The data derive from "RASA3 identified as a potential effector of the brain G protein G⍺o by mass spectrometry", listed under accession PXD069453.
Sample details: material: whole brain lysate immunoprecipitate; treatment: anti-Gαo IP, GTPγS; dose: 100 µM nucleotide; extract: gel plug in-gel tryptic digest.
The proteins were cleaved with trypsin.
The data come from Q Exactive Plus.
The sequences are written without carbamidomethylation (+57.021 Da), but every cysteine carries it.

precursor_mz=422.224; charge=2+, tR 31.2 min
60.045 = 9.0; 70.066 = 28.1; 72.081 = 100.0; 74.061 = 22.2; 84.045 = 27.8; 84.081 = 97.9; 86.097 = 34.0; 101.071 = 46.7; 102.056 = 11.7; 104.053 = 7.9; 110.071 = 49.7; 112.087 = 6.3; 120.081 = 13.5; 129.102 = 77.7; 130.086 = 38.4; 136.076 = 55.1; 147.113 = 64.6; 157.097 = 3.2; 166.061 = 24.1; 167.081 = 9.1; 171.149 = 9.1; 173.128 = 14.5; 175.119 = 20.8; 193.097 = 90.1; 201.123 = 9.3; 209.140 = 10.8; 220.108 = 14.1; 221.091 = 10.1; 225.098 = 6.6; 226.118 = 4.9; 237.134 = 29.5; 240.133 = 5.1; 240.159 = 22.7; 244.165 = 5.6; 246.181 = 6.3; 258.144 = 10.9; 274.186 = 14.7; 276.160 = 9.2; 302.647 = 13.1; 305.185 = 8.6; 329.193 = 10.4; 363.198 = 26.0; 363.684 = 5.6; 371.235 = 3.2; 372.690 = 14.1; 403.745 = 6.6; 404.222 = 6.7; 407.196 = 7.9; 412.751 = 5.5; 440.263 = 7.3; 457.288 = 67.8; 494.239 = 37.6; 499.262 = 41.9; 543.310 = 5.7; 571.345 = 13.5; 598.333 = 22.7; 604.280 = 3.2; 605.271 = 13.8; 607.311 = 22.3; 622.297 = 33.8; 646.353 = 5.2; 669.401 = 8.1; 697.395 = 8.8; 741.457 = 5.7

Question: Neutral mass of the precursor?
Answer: 842.433 Da. Working: subtract the proton mass 1.00728 from the m/z, then multiply by 2.

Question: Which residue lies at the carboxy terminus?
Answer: Residue: lysine (K).

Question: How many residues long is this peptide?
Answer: 7 residues long.

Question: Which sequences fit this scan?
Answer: VHSLMEK (near certain)

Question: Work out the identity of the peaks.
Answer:
72.081 immonium V
84.081 immonium K-NH3
129.102 y1-H2O
147.113 y1
110.071 immonium H
130.086 y1-NH3
86.097 immonium L/I
237.134 b2
84.045 immonium E-H2O
607.311 y5
372.690 y6(2+)
102.056 immonium E
258.144 y2-H2O
209.140 a2
60.045 immonium S
104.053 immonium M
407.196 y3
363.684 y6-H2O(2+)

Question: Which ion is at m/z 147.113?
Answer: That peak, m/z 147.113, is y1: the last residue (K), charge 1+.

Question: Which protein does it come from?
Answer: Regulator of G-protein signaling 8 (Rgs8, Q8BXT1), residues 150 to 156.

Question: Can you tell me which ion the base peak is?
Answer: m/z 72.081 represents immonium V, namely the immonium ion of valine.

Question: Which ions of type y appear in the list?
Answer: y1, y3, y5 and y6.